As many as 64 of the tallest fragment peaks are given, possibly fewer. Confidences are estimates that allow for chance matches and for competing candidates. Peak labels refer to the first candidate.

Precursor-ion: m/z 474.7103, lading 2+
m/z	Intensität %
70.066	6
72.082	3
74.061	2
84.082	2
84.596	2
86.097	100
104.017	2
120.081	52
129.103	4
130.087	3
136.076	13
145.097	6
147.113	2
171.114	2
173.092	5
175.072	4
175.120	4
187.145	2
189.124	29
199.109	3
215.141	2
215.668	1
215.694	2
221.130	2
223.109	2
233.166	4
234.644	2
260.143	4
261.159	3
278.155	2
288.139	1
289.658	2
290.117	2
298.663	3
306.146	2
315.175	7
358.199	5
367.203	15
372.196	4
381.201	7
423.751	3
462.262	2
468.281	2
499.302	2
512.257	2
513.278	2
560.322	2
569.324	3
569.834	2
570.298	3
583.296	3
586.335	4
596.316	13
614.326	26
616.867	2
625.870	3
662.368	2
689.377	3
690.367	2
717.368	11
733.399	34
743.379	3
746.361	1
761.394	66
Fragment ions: y1 +K at 147.113; y2 +M at 278.155; y4 +AY at 512.257; y5 +A at 583.296; y6 +Y at 746.361; y1-H2O at 129.103; y1-NH3 at 130.087; y2-H2O at 260.143; a2 at 175.072; Imm-K-NH3 at 84.082; Imm-Y at 136.076
Leading candidate: DSYAAYMK
Match probability: 90%
Alternative assignments: n/a
Modified residues: none
Intensity explained: 8%
Cleavages seen: 5 of 7
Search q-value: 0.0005
Protein: Imm downregulated 23 (Esi_0085_0010, D7G7Q2)
Protein positions: 150-157
Protein's organism: Ectocarpus siliculosus
Neutral mass: 947.406 Da

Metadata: Organism: Ectocarpus siliculosus. Sample details: strain: Ec32; material: histones from isolated nuclei; extract: acid-extracted histones, SDS-PAGE gel band, protease digest. The proteins were cleaved with trypsin. Instrument used: Q Exactive HF-X. Fragmentation used: HCD.